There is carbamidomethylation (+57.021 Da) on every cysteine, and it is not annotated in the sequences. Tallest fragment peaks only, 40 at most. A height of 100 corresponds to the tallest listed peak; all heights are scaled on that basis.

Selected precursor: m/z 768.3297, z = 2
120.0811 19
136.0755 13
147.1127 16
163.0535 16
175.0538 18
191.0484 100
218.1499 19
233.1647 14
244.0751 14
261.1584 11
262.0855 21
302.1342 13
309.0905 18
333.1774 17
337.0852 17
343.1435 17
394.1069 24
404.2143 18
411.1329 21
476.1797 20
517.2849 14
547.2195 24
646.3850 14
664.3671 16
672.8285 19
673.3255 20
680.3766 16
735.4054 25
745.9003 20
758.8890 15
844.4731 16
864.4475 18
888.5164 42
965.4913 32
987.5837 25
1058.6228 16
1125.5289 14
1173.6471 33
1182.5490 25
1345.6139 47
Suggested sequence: (+43.01)-M(+15.99)YGCTEAFLADAK
Assignment confidence: 99%
Elemental formula: C65H98N16O23S2 | Mass error: +1.1 ppm | Matched intensity: 56% | Bond coverage: 11 of 12 | Protein match: MYND-type zinc finger-containing chromatin reader ZMYND8 (ZMYND8, Q9ULU4) | Taxon: Homo sapiens | Precursor neutral mass: 1534.645 Da | Order taken from the database: F8-L9
Fragment assignments:
120.0811 19 imm(F)
136.0755 13 imm(Y)
147.1127 16 y1
163.0535 16 a1
175.0538 18 none
191.0484 100 b1
218.1499 19 y2
233.1647 14 int FL-CO
244.0751 14 int CT-H2O
261.1584 11 int FL
262.0855 21 int CT
302.1342 13 int TEA
309.0905 18 none
333.1774 17 y3
337.0852 17 none
343.1435 17 none
394.1069 24 none
404.2143 18 y4
411.1329 21 b3
476.1797 20 none
517.2849 14 none
547.2195 24 none
646.3850 14 none
664.3671 16 y6
672.8285 19 none
673.3255 20 none
680.3766 16 none
735.4054 25 y7
745.9003 20 none
758.8890 15 none
844.4731 16 none
864.4475 18 y8
888.5164 42 none
965.4913 32 y9
987.5837 25 none
1058.6228 16 none
1125.5289 14 y10
1173.6471 33 none
1182.5490 25 y11
1345.6139 47 y12

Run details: The sample was prepared from Homo sapiens. Experimental condition: strain: U2OS; treatment: untreated; time: 0 h; extract: His10-SUMO-2 conjugate purification (denaturing). enzyme=trypsin. How were the ions fragmented? By HCD.